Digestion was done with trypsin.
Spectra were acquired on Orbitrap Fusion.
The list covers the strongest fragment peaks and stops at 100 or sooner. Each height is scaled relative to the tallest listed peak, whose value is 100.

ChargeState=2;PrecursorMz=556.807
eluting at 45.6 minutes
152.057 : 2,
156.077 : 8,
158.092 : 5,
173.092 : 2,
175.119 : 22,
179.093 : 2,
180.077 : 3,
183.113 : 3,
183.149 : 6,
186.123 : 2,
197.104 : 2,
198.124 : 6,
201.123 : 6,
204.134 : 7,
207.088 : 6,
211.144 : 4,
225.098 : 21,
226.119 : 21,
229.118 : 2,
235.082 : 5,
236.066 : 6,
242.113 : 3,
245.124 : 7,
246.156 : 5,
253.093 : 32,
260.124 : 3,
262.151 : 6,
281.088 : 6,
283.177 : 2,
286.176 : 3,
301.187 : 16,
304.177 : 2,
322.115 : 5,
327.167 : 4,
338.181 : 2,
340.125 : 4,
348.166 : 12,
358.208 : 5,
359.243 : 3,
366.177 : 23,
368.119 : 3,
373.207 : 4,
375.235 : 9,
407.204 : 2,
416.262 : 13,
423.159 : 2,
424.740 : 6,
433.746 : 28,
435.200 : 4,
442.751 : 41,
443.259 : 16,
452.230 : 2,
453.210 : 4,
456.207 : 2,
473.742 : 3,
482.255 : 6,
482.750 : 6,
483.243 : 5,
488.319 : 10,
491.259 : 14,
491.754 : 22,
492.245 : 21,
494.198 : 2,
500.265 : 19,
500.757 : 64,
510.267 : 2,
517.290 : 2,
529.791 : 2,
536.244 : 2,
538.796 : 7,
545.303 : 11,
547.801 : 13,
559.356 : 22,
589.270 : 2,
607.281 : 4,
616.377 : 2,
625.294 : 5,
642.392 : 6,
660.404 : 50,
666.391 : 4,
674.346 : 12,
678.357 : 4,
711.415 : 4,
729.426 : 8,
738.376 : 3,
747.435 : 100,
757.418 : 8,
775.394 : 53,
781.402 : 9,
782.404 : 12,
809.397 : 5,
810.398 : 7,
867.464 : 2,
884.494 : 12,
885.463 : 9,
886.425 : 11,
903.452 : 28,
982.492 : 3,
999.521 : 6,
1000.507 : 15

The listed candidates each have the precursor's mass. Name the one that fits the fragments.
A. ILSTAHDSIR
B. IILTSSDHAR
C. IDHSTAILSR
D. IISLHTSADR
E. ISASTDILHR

Which one? C, IDHSTAILSR.

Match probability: 99%
Labelled peaks: y7 at 747.44, y6 at 660.40, y8(2+) at 442.75, int DH at 253.09, y8-18(2+) at 433.75, b3 at 366.18, y9-17(2+) at 491.75, y1 at 175.12, y5 at 559.36, int HS at 225.10, y9(2+) at 500.27, y9-18(2+) at 491.26, precursor-18(2+) at 547.80, y8 at 884.49, b3-18 at 348.17, y4 at 488.32, y3 at 375.24, y7-18 at 729.43, y2-17 at 245.12, int HS-18 at 207.09, y2 at 262.15, y9 at 999.52, y6-18 at 642.39, a2 at 201.12, y3-17 at 358.21, int DHS-18 at 322.12, b6 at 625.29, y1-17 at 158.09, int DHS at 340.13, b4 at 453.21, b6-18 at 607.28, int STAI at 373.21, b4-18 at 435.20, int STA-18 at 242.11, int STA at 260.12, b7 at 738.38, int TAI at 286.18, y9-17 at 982.49, int HS-28 at 197.10, a3 at 338.18, y8-17 at 867.46, b5-18 at 536.24, b2 at 229.12, int TA at 173.09
Likely co-fragmented peptide: IPQTEEGIAR [z=2] - b2 at 211.14, y2 at 246.16, y3 at 359.24, y4 at 416.26, y5 at 545.30, y6 at 674.35, y7 at 775.39, y8 at 903.45, y9 at 1000.51